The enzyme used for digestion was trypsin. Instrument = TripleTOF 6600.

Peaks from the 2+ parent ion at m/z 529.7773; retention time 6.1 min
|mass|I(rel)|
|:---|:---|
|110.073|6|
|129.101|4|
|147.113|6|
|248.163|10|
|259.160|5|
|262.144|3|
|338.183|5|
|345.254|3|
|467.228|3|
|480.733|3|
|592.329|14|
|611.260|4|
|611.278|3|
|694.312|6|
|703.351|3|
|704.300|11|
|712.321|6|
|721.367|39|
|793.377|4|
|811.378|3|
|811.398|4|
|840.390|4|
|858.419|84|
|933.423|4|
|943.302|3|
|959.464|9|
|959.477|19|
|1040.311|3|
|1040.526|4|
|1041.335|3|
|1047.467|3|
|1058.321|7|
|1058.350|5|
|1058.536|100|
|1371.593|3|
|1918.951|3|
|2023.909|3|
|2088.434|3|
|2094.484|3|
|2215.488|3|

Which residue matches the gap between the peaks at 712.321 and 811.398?
Gap 99.077: valine (V), residue mass 99.068.

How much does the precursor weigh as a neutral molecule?
Take the m/z, subtract 1.00728, multiply what remains by 2, and you get 1057.540 Da.

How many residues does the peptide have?
Number of residues: 10.

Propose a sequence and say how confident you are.
VTHEGSTVTK (confidence 99%)

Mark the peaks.
y1+ = 147.113; y2+ = 248.163; y6+ = 592.329; y7+ = 721.367; y8+ = 858.419; y9+ = 959.477; b3+ = 338.183; b4+ = 467.228; b6+ = 611.278; b7+ = 712.321; b8+ = 811.398; y1-H2O+ = 129.101; y7-H2O+ = 703.351; b7-H2O+ = 694.312; b8-H2O+ = 793.377; immonium H = 110.073

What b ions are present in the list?
b3, b4, b6, b7 and b8.